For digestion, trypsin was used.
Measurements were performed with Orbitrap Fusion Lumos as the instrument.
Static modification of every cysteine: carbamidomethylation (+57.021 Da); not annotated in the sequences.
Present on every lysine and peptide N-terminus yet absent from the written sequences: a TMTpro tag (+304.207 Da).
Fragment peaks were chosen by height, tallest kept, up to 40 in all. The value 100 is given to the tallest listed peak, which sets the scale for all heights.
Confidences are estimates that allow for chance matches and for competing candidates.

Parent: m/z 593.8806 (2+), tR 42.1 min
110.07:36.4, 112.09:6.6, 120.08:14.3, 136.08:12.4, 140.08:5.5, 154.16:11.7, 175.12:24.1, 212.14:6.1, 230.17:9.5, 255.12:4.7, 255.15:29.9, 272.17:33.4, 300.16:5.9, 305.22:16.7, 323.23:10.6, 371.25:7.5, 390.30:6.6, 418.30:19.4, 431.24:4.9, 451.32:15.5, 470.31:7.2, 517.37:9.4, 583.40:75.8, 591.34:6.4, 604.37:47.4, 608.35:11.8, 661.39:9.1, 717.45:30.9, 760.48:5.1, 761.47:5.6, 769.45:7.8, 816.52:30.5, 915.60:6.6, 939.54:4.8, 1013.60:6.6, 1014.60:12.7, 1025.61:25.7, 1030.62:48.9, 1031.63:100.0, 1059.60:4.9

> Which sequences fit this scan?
{"LADIVVPR": "99%"}

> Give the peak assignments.
583.40: y5; 604.37: b3; 272.17: y2; 717.45: b4; 816.52: b5; 255.15: y2-NH3; 175.12: y1; 418.30: b1; 305.22: cleaved tag; 371.25: y3; 470.31: y4; 390.30: a1; 112.09: R-NH3 immonium; 300.16: int. ADI